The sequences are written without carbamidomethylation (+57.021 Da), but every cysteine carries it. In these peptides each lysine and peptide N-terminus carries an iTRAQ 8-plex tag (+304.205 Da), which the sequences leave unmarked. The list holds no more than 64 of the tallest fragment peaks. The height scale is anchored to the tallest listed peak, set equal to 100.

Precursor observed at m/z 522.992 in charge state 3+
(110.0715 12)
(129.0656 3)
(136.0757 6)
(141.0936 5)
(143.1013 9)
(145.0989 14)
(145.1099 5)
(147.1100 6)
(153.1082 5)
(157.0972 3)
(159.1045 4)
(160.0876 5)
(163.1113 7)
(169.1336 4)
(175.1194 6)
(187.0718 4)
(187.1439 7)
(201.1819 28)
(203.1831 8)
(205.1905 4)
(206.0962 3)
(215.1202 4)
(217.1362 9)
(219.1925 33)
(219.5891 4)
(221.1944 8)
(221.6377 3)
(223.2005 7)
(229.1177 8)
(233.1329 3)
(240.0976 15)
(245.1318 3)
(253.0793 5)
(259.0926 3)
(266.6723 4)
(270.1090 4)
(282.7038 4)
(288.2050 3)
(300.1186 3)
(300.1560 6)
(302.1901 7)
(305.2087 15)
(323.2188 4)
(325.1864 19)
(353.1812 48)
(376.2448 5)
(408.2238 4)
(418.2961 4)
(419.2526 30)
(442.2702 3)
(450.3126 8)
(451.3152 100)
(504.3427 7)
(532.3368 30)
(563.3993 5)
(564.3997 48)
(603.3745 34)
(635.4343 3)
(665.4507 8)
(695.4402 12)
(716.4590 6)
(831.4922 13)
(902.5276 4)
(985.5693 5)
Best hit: NIALDATLK
Reliability: firm
Lower-ranked matches: -
PTMs: only the fixed ones | Formula: C56[13C]14H123N17[15N]2O20 | Explained intensity: 46% | Bond coverage: 8 of 8 | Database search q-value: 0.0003 | Organism: Penaeus vannamei | Measured neutral mass: 1565.954 Da
Matched peaks:
(110.0715 12) ?
(129.0656 3) ?
(136.0757 6) ?
(141.0936 5) ?
(143.1013 9) ?
(145.0989 14) ?
(145.1099 5) ?
(147.1100 6) ?
(153.1082 5) ?
(157.0972 3) ?
(159.1045 4) ?
(160.0876 5) ?
(163.1113 7) ?
(169.1336 4) ?
(175.1194 6) ?
(187.0718 4) int(DA)
(187.1439 7) ?
(201.1819 28) ?
(203.1831 8) ?
(205.1905 4) ?
(206.0962 3) ?
(215.1202 4) ?
(217.1362 9) ?
(219.1925 33) ?
(219.5891 4) ?
(221.1944 8) ?
(221.6377 3) ?
(223.2005 7) ?
(229.1177 8) int(LD)
(233.1329 3) ?
(240.0976 15) ?
(245.1318 3) ?
(253.0793 5) ?
(259.0926 3) ?
(266.6723 4) ?
(270.1090 4) ?
(282.7038 4) y2²⁺
(288.2050 3) ?
(300.1186 3) ?
(300.1560 6) int(ALD)
(302.1901 7) ?
(305.2087 15) whole tag
(323.2188 4) ?
(325.1864 19) ?
(353.1812 48) ?
(376.2448 5) ?
(408.2238 4) ?
(418.2961 4) ?
(419.2526 30) b1
(442.2702 3) ?
(450.3126 8) ?
(451.3152 100) y1
(504.3427 7) a2
(532.3368 30) b2
(563.3993 5) ?
(564.3997 48) y2
(603.3745 34) b3
(635.4343 3) ?
(665.4507 8) y3
(695.4402 12) ?
(716.4590 6) b4
(831.4922 13) b5
(902.5276 4) b6
(985.5693 5) b7-H2O

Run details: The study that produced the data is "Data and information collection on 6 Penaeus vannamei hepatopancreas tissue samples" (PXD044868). Sampled organism(s): Penaeus vannamei. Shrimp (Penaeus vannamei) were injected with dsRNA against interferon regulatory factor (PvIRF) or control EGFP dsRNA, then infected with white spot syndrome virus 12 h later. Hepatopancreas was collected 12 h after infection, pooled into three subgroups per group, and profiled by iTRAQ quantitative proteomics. The sample: material: hepatopancreas; treatment: white spot syndrome virus infection; time: 12 h post infection. The peptides result from digestion with trypsin. Acquisition instrument: Q Exactive HF.